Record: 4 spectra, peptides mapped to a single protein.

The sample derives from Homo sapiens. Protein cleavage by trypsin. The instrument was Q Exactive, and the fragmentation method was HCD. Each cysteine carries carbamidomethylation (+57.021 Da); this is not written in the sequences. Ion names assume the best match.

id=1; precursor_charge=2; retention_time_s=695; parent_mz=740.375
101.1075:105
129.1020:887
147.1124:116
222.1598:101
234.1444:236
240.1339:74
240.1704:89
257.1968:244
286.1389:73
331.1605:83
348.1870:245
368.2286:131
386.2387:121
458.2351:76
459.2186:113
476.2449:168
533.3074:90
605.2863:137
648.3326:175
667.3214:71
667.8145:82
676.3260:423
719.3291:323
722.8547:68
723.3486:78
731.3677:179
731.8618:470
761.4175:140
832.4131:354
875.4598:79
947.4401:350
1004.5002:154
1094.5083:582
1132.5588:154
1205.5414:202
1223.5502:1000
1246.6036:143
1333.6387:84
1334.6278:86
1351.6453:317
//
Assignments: 147.1124 [y1], 234.1444 [y2], 348.1870 [y3], 476.2449 [y4], 605.2863 [y5], 719.3291 [y6], 832.4131 [y7], 947.4401 [y8], 1094.5083 [y9], 1223.5502 [y10], 1351.6453 [y11], 676.3260 [y11++], 257.1968 [b2], 386.2387 [b3], 533.3074 [b4], 648.3326 [b5], 761.4175 [b6], 875.4598 [b7], 1004.5002 [b8], 1132.5588 [b9], 1246.6036 [b10], 1333.6387 [b11], 667.3214 [b11++], 129.1020 [y1-H2O], 331.1605 [y3-NH3], 458.2351 [y4-H2O], 459.2186 [y4-NH3], 1205.5414 [y10-H2O], 1334.6278 [y11-NH3], 667.8145 [y11-NH3++], 240.1704 [b2-NH3], 368.2286 [b3-H2O], 101.1075 [a1], 731.3677 [precursor-H2O++], 731.8618 [precursor-NH3++]
Interpretation: KKEFDINQ[Deamidated]QNSK (confidence 0.99)

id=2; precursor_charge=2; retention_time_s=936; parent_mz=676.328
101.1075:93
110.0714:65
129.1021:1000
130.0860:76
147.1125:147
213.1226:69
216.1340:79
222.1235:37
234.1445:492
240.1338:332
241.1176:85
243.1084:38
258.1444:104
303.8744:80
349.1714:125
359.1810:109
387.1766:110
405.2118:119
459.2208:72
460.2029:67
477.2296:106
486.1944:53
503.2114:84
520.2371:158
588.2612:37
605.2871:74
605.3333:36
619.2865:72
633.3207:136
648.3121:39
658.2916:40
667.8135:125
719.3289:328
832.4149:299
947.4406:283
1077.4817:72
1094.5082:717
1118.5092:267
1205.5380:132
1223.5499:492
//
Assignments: 147.1125 [y1], 234.1445 [y2], 349.1714 [y3], 477.2296 [y4], 605.2871 [y5], 719.3289 [y6], 832.4149 [y7], 947.4406 [y8], 1094.5082 [y9], 1223.5499 [y10], 258.1444 [b2], 405.2118 [b3], 520.2371 [b4], 633.3207 [b5], 1118.5092 [b9], 1205.5380 [b10], 129.1021 [y1-H2O], 130.0860 [y1-NH3], 216.1340 [y2-H2O], 459.2208 [y4-H2O], 460.2029 [y4-NH3], 588.2612 [y5-NH3], 1077.4817 [y9-NH3], 240.1338 [b2-H2O], 241.1176 [b2-NH3], 503.2114 [b4-NH3], 101.1075 [a1], 667.8135 [precursor-NH3++], 243.1084 [internal NQ], 486.1944 [internal NQQN[Deamidated]]
Interpretation: KEFDINQQN[Deamidated]SK (confidence 0.99)

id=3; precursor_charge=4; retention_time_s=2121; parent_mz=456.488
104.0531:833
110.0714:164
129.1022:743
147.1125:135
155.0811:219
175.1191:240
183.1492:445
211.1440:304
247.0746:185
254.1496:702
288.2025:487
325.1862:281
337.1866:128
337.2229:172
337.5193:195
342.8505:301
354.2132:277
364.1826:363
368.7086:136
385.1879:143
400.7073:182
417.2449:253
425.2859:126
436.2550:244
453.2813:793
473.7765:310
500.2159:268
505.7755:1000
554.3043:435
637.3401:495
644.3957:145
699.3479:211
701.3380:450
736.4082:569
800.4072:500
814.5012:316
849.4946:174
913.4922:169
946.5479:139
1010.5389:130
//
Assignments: 175.1191 [y1], 288.2025 [y2], 417.2449 [y3], 554.3043 [y4], 701.3380 [y5], 800.4072 [y6], 400.7073 [y6++], 913.4922 [y7], 1010.5389 [y8], 505.7755 [y8++], 337.5193 [y8+++], 354.2132 [b4], 453.2813 [b5], 699.3479 [b7], 637.3401 [y5-CH4SO], 736.4082 [y6-CH4SO], 368.7086 [y6-CH4SO++], 849.4946 [y7-CH4SO], 946.5479 [y8-CH4SO], 473.7765 [y8-CH4SO++], 337.1866 [b4-NH3], 436.2550 [b5-NH3], 425.2859 [a5], 155.0811 [internal PG], 183.1492 [internal PL-CO], 211.1440 [internal PL], 247.0746 [internal MD], 254.1496 [internal PGV], 325.1862 [internal NPL], 385.1879 [internal PGVM], 500.2159 [internal PGVMD], 104.0531 [Imm-M], 110.0714 [Imm-H]
Interpretation: KAPGVMDNPLVM[Oxidation]HQ[Deamidated]LR (confidence 0.99)

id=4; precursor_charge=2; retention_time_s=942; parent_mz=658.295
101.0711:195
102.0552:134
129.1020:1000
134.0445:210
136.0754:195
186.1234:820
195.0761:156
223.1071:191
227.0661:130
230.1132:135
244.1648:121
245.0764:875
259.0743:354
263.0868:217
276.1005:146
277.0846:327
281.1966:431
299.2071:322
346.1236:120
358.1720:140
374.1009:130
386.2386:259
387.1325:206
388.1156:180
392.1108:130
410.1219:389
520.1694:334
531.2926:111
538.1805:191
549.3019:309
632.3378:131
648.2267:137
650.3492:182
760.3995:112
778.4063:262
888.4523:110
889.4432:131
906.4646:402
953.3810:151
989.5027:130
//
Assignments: 134.0445 [y1], 263.0868 [y2], 410.1219 [y3], 538.1805 [y4], 186.1234 [b2], 299.2071 [b3], 386.2386 [b4], 549.3019 [b5], 650.3492 [b6], 778.4063 [b7], 906.4646 [b8], 245.0764 [y2-H2O], 346.1236 [y3-CH4SO], 392.1108 [y3-H2O], 520.1694 [y4-H2O], 648.2267 [y5-H2O], 953.3810 [y8-CH4SO], 281.1966 [b3-H2O], 531.2926 [b5-H2O], 632.3378 [b6-H2O], 760.3995 [b7-H2O], 888.4523 [b8-H2O], 889.4432 [b8-NH3], 989.5027 [b9-CH4SO], 230.1132 [internal TQ], 259.0743 [internal M[Oxidation]E-H2O], 276.1005 [internal QM[Oxidation]], 277.0846 [internal M[Oxidation]E], 358.1720 [internal TQQ], 101.0711 [Imm-Q], 102.0552 [Imm-E], 136.0754 [Imm-Y]
Interpretation: GKLSYTQQM[Oxidation]ED (confidence 0.99)

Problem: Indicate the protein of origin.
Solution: Myosin-6 (MYH6, P13533).